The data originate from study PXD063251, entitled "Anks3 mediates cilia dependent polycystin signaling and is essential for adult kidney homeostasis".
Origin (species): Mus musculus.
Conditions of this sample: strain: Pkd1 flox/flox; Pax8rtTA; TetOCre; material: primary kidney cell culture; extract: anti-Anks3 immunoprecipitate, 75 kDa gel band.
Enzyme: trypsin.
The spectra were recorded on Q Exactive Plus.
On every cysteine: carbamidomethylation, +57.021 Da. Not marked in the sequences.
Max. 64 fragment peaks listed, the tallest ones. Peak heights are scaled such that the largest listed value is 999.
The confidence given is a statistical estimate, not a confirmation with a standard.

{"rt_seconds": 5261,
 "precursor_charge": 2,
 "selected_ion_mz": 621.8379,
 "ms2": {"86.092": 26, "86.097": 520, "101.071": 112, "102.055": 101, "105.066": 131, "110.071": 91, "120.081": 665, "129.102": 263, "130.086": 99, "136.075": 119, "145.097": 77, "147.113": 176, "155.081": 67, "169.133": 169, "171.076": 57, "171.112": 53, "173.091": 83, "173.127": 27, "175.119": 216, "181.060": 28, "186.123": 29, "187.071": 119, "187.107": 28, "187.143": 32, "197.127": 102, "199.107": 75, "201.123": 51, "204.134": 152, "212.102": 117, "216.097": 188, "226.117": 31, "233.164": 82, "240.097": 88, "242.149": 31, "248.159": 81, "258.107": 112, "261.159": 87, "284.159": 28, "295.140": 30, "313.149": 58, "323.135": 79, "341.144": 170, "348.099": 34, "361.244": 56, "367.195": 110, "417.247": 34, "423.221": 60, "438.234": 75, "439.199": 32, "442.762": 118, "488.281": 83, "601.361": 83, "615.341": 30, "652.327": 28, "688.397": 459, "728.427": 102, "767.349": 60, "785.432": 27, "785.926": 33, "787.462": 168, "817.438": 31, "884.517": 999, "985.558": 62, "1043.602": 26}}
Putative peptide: EGATPVSLALER
Estimated probability: 0.99
Modifications: none | Monoisotopic mass: 1241.6616 Da | Mass error: -0.3 ppm | Explained intensity: 54% | Cleavages seen: 9 of 11 | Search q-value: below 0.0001 | Taxon: Mus musculus | Residues whose order the peaks leave open: E1-G2, L10-E11
Annotated peaks:
- 175.119: y1
- 417.247: y3
- 488.281: y4
- 601.361: y5
- 688.397: y6
- 787.462: y7
- 884.517: y8
- 442.762: y8^2
- 985.558: y9
- 187.071: b2
- 258.107: b3
- 240.097: b3-18
- 341.144: b4-18
- 102.055: a1
- 145.097: AT-28 internal
- 155.081: AT-18 internal
- 169.133: PV-28 internal
- 171.112: TP-28 internal
- 173.091: AT internal
- 173.127: SL-28 internal
- 187.107: VS internal
- 197.127: PV internal
- 199.107: TP internal
- 201.123: SL internal
- 284.159: PVS internal
- 86.097: imm L/I